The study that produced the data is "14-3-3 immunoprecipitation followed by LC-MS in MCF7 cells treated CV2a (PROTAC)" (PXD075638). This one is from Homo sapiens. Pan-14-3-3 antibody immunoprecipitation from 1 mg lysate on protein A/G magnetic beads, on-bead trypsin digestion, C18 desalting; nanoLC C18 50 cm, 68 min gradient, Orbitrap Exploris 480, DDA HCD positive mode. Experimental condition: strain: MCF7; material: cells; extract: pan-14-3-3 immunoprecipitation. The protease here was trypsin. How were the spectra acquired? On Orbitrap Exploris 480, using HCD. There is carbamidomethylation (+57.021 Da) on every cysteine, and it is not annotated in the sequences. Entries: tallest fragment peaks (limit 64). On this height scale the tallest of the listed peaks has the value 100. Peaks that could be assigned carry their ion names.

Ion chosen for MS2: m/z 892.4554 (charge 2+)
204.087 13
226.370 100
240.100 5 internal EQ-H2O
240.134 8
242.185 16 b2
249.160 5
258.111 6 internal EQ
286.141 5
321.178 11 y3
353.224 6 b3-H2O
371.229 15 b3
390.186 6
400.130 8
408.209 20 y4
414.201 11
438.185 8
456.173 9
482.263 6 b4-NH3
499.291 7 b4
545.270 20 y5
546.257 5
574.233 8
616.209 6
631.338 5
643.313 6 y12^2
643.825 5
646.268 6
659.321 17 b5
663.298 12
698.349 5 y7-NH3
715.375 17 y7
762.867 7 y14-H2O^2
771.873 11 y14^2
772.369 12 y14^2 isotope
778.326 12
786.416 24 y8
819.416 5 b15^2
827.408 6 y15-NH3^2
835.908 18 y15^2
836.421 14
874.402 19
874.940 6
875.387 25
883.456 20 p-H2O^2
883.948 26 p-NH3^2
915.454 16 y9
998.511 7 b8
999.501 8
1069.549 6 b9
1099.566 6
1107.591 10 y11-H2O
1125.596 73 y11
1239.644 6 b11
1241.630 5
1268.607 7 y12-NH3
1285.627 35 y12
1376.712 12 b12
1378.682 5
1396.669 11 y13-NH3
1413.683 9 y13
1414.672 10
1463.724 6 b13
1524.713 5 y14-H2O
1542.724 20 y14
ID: IKEQCPLEAGLHSSSK 0.99
Mods: only the fixed ones
Elemental formula: C75H126N22O26S
Precursor mass error: +1.6 ppm
Intensity explained: 61%
Backbone bonds with an ion: 12 of 15
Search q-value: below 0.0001
Protein match: Supervillin (SVIL, O95425)
Position in protein: 1945-1960
Taxon: Homo sapiens
Precursor neutral mass: 1782.896 Da